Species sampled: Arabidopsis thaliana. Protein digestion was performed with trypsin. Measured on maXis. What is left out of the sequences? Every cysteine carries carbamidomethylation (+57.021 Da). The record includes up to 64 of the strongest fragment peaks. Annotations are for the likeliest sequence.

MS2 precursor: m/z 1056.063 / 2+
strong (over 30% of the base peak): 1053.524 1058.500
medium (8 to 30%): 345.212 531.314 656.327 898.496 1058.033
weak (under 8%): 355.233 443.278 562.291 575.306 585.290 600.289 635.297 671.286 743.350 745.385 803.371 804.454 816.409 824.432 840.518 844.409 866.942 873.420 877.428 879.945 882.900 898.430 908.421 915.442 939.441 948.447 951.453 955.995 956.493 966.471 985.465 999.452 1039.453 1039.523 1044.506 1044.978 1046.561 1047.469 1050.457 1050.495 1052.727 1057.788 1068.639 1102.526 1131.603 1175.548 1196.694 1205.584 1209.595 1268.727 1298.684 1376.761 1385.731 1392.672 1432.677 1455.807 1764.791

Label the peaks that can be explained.
345.212 [y3], 531.314 [y5], 585.290 [b6], 656.327 [b7], 743.350 [b8], 816.409 [a9], 840.518 [y8], 844.409 [b9], 898.496 [y18 2+], 915.442 [b10], 1068.639 [y10], 1196.694 [y11], 1455.807 [y14]

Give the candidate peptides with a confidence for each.
* SLDPATASTAQDLPLVSVPTK [0.99]

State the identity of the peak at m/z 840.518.
That's y8 at m/z 840.518, in other words the last 8 residues (PLVSVPTK), charge 1+.